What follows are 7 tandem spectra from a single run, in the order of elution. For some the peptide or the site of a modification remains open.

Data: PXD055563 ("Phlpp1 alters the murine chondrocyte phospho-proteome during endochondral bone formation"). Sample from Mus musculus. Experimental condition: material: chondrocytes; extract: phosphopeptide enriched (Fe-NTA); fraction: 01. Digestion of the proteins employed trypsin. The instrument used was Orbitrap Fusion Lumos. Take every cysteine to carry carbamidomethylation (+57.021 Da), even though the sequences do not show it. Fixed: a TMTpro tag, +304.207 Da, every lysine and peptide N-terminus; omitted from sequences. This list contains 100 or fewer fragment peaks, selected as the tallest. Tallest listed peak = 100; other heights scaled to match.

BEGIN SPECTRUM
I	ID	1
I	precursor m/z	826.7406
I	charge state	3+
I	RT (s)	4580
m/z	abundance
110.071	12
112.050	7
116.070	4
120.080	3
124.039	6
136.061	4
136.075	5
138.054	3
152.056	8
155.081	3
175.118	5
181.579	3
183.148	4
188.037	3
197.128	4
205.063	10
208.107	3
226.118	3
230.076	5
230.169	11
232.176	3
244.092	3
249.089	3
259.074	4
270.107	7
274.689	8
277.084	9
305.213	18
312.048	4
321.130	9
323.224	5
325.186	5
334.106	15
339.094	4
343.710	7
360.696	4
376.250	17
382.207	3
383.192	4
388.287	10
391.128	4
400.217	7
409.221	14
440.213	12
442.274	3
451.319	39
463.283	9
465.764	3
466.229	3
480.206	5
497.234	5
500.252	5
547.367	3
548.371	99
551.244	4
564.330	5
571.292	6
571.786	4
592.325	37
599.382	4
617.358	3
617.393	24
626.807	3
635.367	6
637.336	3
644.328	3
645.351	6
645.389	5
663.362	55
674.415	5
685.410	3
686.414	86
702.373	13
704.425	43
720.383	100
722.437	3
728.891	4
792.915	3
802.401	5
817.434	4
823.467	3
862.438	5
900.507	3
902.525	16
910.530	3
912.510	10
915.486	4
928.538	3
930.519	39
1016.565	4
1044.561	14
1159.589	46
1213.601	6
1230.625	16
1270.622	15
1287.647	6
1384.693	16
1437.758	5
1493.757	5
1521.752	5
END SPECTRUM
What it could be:
- ASEAGPLNDAGM(+15.99)ELSS(+79.97)PK (95%)
Modified residues: oxidation on M12 and phosphorylation on S16; Mass error: -0.3 ppm; Protein: Golgb1 protein (Golgb1, B2RWW2); Protein positions: 649-666
Labelled peaks:
| m/z | ion |
|---|---|
| 451.319 | y1+ +K |
| 548.371 | y2+ +P |
| 274.689 | y2++ |
| 802.401 | y4+ +SS(+79.97) |
| 915.486 | y5+ +L |
| 376.250 | b1+ +A |
| 463.283 | b2+ +S |
| 592.325 | b3+ +E |
| 663.362 | b4+ +A |
| 720.383 | b5+ +G |
| 817.434 | b6+ +P |
| 930.519 | b7+ +L |
| 1044.561 | b8+ +N |
| 1159.589 | b9+ +D |
| 1230.625 | b10+ +A |
| 1287.647 | b11+ +G |
| 617.393 | y3-H3PO4+ |
| 704.425 | y4-H3PO4+ |
| 645.351 | b4-H2O+ |
| 702.373 | b5-H2O+ |
| 912.510 | b7-H2O+ |
| 1213.601 | b10-NH3+ |
| 1270.622 | b11-NH3+ |
| 564.330 | a3+ |
| 635.367 | a4+ |
| 902.525 | a7+ |
| 1016.565 | a8+ |
| 155.081 | GP internal |
| 205.063 | GM(+15.99) internal |
| 226.118 | AGP internal |
| 230.076 | ND internal |
| 244.092 | DAG internal |
| 249.089 | M(+15.99)E-CO internal |
| 259.074 | M(+15.99)E-H2O internal |
| 277.084 | M(+15.99)E internal |
| 325.186 | PLN internal |
| 334.106 | GM(+15.99)E internal |
| 382.207 | GPLN internal |
| 391.128 | DAGM(+15.99) internal |
| 440.213 | PLND internal |
| 305.213 | whole tag |

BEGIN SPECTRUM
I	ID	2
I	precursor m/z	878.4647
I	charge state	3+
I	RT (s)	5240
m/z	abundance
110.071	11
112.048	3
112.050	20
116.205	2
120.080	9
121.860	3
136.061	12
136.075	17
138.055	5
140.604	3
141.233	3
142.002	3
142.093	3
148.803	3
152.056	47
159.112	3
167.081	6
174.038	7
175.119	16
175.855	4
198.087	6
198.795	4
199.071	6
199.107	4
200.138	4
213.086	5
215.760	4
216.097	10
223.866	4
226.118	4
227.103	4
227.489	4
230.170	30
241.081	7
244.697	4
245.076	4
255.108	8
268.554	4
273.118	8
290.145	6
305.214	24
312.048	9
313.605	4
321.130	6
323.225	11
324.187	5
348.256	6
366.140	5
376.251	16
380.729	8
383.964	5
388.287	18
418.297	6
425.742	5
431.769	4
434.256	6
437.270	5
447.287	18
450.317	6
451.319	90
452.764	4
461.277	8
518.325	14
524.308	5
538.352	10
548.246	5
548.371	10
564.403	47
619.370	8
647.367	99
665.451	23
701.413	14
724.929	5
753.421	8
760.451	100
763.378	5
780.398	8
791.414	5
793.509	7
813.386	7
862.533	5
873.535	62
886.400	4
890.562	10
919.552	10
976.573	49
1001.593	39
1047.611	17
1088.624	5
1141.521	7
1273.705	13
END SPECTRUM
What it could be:
- AAAELLQSQGSQAGGS(+79.97)QTLK (99%)
Modified residues: phosphorylation on S16; Mass error: +0.2 ppm; Protein: Septin-6 (Septin6, Q9R1T4); Protein positions: 401-420
Labelled peaks:
| m/z | ion |
|---|---|
| 451.319 | y1+ +K |
| 564.403 | y2+ +L |
| 665.451 | y3+ +T |
| 793.509 | y4+ +Q |
| 376.251 | b1+ +A |
| 447.287 | b2+ +A |
| 518.325 | b3+ +A |
| 647.367 | b4+ +E |
| 760.451 | b5+ +L |
| 873.535 | b6+ +L |
| 1001.593 | b7+ +Q |
| 1088.624 | b8+ +S |
| 1273.705 | b10+ +QG |
| 862.533 | y5-H3PO4+ |
| 431.769 | y5-H3PO4++ |
| 919.552 | y6-H3PO4+ |
| 976.573 | y7-H3PO4+ |
| 1047.611 | y8-H3PO4+ |
| 524.308 | y8-H3PO4++ |
| 348.256 | a1+ |
| 619.370 | a4+ |
| 198.087 | QS-H2O internal |
| 216.097 | QS internal |
| 255.108 | SQG-H2O internal |
| 273.118 | SQG internal |
| 305.214 | whole tag |

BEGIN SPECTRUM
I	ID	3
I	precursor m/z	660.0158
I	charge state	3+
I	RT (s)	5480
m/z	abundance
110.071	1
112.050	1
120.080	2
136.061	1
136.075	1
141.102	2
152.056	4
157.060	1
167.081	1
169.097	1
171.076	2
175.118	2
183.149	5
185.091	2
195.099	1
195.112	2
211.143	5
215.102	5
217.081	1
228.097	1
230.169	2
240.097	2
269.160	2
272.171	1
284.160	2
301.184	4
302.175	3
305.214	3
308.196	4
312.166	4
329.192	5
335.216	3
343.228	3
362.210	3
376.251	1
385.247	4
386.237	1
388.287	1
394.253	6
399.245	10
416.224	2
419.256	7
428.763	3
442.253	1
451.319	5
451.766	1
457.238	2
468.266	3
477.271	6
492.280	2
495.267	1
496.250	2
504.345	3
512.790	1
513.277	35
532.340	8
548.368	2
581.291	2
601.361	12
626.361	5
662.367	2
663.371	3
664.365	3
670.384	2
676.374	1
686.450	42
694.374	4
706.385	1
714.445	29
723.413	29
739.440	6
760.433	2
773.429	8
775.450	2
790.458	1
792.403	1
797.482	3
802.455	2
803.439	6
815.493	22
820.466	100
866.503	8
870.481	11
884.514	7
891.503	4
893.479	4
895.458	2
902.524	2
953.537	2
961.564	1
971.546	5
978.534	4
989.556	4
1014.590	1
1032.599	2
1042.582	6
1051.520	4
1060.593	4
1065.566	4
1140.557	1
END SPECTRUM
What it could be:
- NLS(+79.97)LTSSAPPLPSPGR (99%)
Modified residues: phosphorylation on S3; Mass error: -0.1 ppm; Protein: WAS/WASL-interacting protein family member 1 (Wipf1, Q8K1I7); Protein positions: 328-343
Labelled peaks:
| m/z | ion |
|---|---|
| 175.118 | y1+ +R |
| 329.192 | y3+ +PG |
| 416.224 | y4+ +S |
| 513.277 | y5+ +P |
| 626.361 | y6+ +L |
| 723.413 | y7+ +P |
| 362.210 | y7++ |
| 820.466 | y8+ +P |
| 891.503 | y9+ +A |
| 978.534 | y10+ +S |
| 1065.566 | y11+ +S |
| 419.256 | b1+ +N |
| 532.340 | b2+ +L |
| 312.166 | y3-NH3+ |
| 495.267 | y5-H2O+ |
| 496.250 | y5-NH3+ |
| 706.385 | y7-NH3+ |
| 802.455 | y8-H2O+ |
| 803.439 | y8-NH3+ |
| 601.361 | b3-H3PO4+ |
| 714.445 | b4-H3PO4+ |
| 815.493 | b5-H3PO4+ |
| 895.458 | b5-H2O+ |
| 902.524 | b6-H3PO4+ |
| 989.556 | b7-H3PO4+ |
| 1060.593 | b8-H3PO4+ |
| 1140.557 | b8-H2O+ |
| 504.345 | a2+ |
| 141.102 | AP-CO internal |
| 167.081 | PS-H2O internal |
| 169.097 | AP internal |
| 183.149 | PL-CO internal |
| 185.091 | PS internal |
| 195.112 | PP internal |
| 211.143 | PL internal |
| 308.196 | PPL internal |
| 492.280 | PPLPS internal |
| 305.214 | whole tag |

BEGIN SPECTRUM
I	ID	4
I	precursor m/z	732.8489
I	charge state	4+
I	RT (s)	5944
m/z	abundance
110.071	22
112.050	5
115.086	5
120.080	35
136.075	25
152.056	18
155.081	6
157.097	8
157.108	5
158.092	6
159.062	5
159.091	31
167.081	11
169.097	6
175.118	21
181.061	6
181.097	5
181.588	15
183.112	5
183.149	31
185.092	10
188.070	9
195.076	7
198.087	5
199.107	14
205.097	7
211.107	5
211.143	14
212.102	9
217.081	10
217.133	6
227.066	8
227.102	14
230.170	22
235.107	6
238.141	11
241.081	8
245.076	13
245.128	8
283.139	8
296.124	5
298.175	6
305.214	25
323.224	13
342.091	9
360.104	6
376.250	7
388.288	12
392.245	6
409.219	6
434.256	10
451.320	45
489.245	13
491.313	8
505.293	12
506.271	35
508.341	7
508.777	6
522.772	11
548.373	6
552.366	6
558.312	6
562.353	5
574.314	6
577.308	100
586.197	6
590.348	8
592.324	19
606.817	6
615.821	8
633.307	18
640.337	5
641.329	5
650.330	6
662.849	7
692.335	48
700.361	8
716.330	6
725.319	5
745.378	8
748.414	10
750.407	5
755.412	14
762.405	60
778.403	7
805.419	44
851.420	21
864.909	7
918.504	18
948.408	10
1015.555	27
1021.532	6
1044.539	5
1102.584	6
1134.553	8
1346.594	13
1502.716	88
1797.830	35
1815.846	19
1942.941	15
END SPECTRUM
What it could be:
- EASWSEDRPGT(+79.97)PESPLLDAPFSR (80%)
- EASWS(+79.97)EDRPGTPESPLLDAPFSR (15%)
Protein: Protein Shroom3 (Shroom3, Q9QXN0); Protein positions: 899-921
Labelled peaks for the first candidate:
| m/z | ion |
|---|---|
| 175.118 | y1+ +R |
| 409.219 | y3+ +FS |
| 506.271 | y4+ +P |
| 577.308 | y5+ +A |
| 692.335 | y6+ +D |
| 805.419 | y7+ +L |
| 918.504 | y8+ +L |
| 1015.555 | y9+ +P |
| 1102.584 | y10+ +S |
| 434.256 | b1+ +E |
| 505.293 | b2+ +A |
| 592.324 | b3+ +S |
| 778.403 | b4+ +W |
| 633.307 | b8++ |
| 157.108 | y1-H2O+ |
| 158.092 | y1-NH3+ |
| 489.245 | y4-NH3+ |
| 574.314 | b3-H2O+ |
| 1502.716 | b11-H3PO4+ |
| 864.909 | b13-H3PO4++ |
| 1815.846 | b14-H3PO4+ |
| 948.408 | b14-H2O++ |
| 750.407 | a4+ |
| 155.081 | PG internal |
| 157.097 | SP-CO internal |
| 167.081 | SP-H2O internal |
| 169.097 | AP internal |
| 183.149 | PL-CO internal |
| 185.092 | SP internal |
| 199.107 | PE-CO internal |
| 211.143 | PL internal |
| 217.081 | SE internal |
| 217.133 | PF-CO internal |
| 227.066 | ED-H2O internal |
| 227.102 | PE internal |
| 235.107 | FS internal |
| 245.076 | ED internal |
| 245.128 | PF internal |
| 298.175 | SPL internal |
| 120.080 | imm. F |
| 159.091 | imm. W |
| 305.214 | whole tag |

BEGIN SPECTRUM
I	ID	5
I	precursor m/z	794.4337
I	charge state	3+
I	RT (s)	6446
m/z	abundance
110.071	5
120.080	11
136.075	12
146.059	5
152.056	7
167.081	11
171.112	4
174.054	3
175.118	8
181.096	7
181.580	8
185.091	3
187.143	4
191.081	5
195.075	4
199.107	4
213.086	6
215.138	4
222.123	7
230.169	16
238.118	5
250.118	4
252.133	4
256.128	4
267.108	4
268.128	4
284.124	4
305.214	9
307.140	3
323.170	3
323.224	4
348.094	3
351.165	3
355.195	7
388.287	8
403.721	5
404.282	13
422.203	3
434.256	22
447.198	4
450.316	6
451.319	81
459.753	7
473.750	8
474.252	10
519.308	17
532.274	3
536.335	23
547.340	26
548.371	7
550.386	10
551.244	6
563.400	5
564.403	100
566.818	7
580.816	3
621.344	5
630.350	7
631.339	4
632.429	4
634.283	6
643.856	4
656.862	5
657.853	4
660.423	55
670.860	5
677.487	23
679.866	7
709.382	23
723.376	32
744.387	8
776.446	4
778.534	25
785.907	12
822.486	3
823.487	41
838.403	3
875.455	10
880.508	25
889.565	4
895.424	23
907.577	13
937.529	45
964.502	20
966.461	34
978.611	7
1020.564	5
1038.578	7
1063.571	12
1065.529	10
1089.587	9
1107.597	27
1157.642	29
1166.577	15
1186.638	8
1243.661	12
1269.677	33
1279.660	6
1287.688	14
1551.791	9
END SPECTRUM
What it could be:
- ELLYGGTS(+79.97)PTAETILK (90%)
- ELLYGGTSPT(+79.97)AETILK (5%)
Modified residues: phosphorylation on S8; Mass error: +0.2 ppm; Protein: Double-stranded RNA-binding protein Staufen homolog 1 (Stau1, Q9Z108); Protein positions: 368-383
Labelled peaks for the first candidate:
| m/z | ion |
|---|---|
| 451.319 | y1+ +K |
| 564.403 | y2+ +L |
| 677.487 | y3+ +I |
| 778.534 | y4+ +T |
| 907.577 | y5+ +E |
| 978.611 | y6+ +A |
| 434.256 | b1+ +E |
| 547.340 | b2+ +L |
| 660.423 | b3+ +L |
| 823.487 | b4+ +Y |
| 880.508 | b5+ +G |
| 937.529 | b6+ +G |
| 1038.578 | b7+ +T |
| 889.565 | y5-H2O+ |
| 1020.564 | b7-H2O+ |
| 1107.597 | b8-H3PO4+ |
| 632.429 | a3+ |
| 171.112 | PT-CO internal |
| 181.096 | PT-H2O internal |
| 187.143 | TI-CO internal |
| 199.107 | PT internal |
| 215.138 | TI internal |
| 136.075 | imm. Y |
| 305.214 | whole tag |

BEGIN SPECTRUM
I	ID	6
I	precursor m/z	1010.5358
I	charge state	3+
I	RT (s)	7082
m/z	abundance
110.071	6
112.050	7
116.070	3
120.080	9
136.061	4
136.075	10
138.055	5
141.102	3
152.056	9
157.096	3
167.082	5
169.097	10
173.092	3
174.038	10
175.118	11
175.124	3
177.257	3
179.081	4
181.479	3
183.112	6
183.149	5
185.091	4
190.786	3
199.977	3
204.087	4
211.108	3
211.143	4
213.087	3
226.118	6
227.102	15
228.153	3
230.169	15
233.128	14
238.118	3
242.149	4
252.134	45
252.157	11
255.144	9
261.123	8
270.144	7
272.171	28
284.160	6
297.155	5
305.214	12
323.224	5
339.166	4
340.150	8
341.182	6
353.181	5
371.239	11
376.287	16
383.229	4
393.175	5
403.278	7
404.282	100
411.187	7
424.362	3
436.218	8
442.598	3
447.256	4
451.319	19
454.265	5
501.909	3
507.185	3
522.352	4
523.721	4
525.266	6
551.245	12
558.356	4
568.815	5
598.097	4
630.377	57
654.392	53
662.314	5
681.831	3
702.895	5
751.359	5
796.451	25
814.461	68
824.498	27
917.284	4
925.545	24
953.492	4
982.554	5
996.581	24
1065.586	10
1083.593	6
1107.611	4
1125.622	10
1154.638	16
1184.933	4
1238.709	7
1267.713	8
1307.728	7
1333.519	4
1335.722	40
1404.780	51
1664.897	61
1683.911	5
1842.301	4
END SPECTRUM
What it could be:
- VPEPSPATALPYPS(+79.97)LEATGLPSVVPR (99%)
Modified residues: phosphorylation on S14; Mass error: +0.3 ppm; Protein: Vacuolar protein sorting-associated protein 37B (Vps37b, Q8R0J7); Protein positions: 180-205
Labelled peaks:
| m/z | ion |
|---|---|
| 175.118 | y1+ +R |
| 272.171 | y2+ +P |
| 371.239 | y3+ +V |
| 654.392 | y6+ +PSV |
| 824.498 | y8+ +GL |
| 925.545 | y9+ +T |
| 996.581 | y10+ +A |
| 1125.622 | y11+ +E |
| 1238.709 | y12+ +L |
| 404.282 | b1+ +V |
| 630.377 | b3+ +PE |
| 814.461 | b5+ +PS |
| 982.554 | b7+ +PA |
| 1083.593 | b8+ +T |
| 1154.638 | b9+ +A |
| 1267.713 | b10+ +L |
| 255.144 | y2-NH3+ |
| 1107.611 | y11-H2O+ |
| 1307.728 | y13-H3PO4+ |
| 1404.780 | y14-H3PO4+ |
| 702.895 | y14-H3PO4++ |
| 1664.897 | y16-H3PO4+ |
| 796.451 | b5-H2O+ |
| 1065.586 | b8-H2O+ |
| 376.287 | a1+ |
| 141.102 | PA-CO internal |
| 157.096 | PS-CO internal |
| 167.082 | PS-H2O internal |
| 169.097 | PA internal |
| 173.092 | AT internal |
| 183.149 | LP-CO internal |
| 185.091 | PS internal |
| 211.143 | LP internal |
| 227.102 | PE internal |
| 233.128 | PY-CO internal |
| 252.134 | PAT-H2O internal |
| 261.123 | PY internal |
| 270.144 | PAT internal |
| 284.160 | PSV internal |
| 341.182 | PATA internal |
| 353.181 | PSPA internal |
| 383.229 | TALP internal |
| 411.187 | PEPS internal |
| 454.265 | PATAL internal |
| 507.185 | PS(+79.97)LE internal |
| 525.266 | PSPATA internal |
| 136.075 | imm. Y |
| 305.214 | whole tag |

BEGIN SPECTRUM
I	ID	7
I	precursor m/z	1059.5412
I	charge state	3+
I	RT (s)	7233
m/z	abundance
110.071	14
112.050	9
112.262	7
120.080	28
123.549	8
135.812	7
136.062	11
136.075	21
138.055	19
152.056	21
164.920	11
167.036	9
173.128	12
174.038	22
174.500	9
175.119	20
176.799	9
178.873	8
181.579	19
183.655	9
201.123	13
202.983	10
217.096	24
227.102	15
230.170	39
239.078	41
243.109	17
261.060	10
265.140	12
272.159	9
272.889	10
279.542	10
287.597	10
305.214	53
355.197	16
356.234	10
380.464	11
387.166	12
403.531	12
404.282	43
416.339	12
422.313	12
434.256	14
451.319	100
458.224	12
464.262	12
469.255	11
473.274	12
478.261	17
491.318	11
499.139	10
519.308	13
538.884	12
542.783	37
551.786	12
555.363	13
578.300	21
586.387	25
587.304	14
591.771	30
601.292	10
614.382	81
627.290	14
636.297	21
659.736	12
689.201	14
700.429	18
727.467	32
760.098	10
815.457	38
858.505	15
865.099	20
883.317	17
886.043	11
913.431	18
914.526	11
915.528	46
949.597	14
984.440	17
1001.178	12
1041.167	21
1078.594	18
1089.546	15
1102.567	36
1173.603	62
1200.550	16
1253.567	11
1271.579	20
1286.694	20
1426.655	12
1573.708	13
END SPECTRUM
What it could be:
- VS(+79.97)LGGDGTEAITGLTVDQYGMLYK (99%)
Modified residues: phosphorylation on S2; Mass error: +0.3 ppm; Protein: Ataxin-1-like (Atxn1l, P0C7T6); Protein positions: 61-84
Labelled peaks:
| m/z | ion |
|---|---|
| 451.319 | y1+ +K |
| 614.382 | y2+ +Y |
| 727.467 | y3+ +L |
| 858.505 | y4+ +M |
| 915.528 | y5+ +G |
| 1078.594 | y6+ +Y |
| 404.282 | b1+ +V |
| 913.431 | b6+ |
| 1200.550 | b9+ +GTE |
| 1271.579 | b10+ +A |
| 586.387 | b3-H3PO4+ |
| 700.429 | b5-H3PO4+ |
| 815.457 | b6-H3PO4+ |
| 1102.567 | b9-H3PO4+ |
| 1173.603 | b10-H3PO4+ |
| 1253.567 | b10-H2O+ |
| 1286.694 | b11-H3PO4+ |
| 272.159 | ITG internal |
| 136.075 | imm. Y |
| 305.214 | whole tag |